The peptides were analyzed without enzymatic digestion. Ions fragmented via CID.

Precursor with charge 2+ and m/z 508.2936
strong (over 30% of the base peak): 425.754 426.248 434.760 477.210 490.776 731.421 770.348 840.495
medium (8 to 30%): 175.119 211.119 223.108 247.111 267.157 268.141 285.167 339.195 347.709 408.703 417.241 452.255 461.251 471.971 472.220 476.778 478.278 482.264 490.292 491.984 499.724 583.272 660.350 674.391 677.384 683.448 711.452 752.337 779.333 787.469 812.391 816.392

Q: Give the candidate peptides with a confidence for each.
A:
1) QRGPVRVGF [0.99]

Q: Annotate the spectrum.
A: b4-H2O++ = 211.119, y2+ = 223.108, b2-H2O+ = 267.157, b2-NH3+ = 268.141, b2+ = 285.167, b6-NH3++ = 339.195, b6++ = 347.709, b8-NH3++ = 417.241, b8++ = 425.754, y4-NH3+ = 461.251, y4+ = 478.278, b6-NH3+ = 677.384, y7+ = 731.421

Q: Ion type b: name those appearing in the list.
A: b2, b6 and b8.

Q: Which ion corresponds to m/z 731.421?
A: Assignment for m/z 731.421: y7+, i.e. the last 7 residues (GPVRVGF), charge 1+.